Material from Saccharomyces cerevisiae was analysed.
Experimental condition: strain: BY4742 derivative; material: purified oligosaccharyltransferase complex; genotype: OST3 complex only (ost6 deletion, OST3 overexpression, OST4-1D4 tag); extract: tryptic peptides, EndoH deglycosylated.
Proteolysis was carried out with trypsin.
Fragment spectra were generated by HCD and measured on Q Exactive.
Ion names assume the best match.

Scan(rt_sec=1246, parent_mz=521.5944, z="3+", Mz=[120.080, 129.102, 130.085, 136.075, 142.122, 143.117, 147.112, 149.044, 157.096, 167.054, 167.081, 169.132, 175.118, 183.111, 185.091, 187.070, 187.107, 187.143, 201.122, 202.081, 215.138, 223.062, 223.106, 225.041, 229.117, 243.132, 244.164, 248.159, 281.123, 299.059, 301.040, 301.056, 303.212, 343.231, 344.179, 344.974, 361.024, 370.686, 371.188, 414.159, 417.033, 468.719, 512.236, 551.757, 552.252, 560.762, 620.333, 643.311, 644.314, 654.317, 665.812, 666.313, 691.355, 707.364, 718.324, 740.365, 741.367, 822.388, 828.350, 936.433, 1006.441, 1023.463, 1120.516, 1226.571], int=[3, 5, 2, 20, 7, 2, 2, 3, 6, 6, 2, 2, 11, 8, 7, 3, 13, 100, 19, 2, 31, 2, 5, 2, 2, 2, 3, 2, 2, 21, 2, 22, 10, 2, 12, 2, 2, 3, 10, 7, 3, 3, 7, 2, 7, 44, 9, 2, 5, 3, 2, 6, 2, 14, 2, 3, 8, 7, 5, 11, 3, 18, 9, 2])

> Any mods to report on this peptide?
No.

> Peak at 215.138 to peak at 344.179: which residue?
A difference of 129.041 is observed; it matches glutamate (E), residue mass 129.043.

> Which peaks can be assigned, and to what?
187.143 → a2+
560.762 → y10++
215.138 → b2+
201.122 → internal-EV-CO
1023.463 → y9+
707.364 → y6+
344.179 → b3+
936.433 → y8+
175.118 → y1+
303.212 → y2+
620.333 → y5+
1120.516 → y10+
741.367 → b7+
185.091 → internal-PS
414.159 → internal-PSND
822.388 → y7+
512.236 → y9++
552.252 → y10-NH3++
157.096 → internal-PS-CO
1006.441 → y9-NH3+
468.719 → y8++
202.081 → internal-SN
243.132 → internal-IE
229.117 → internal-EV
665.812 → y12-H2O++
551.757 → y10-H2O++
167.081 → internal-PS-H2O

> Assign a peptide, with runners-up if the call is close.
TIEVPSNDSSTEKR, 99%

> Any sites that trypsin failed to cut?
1 left uncut: after K13.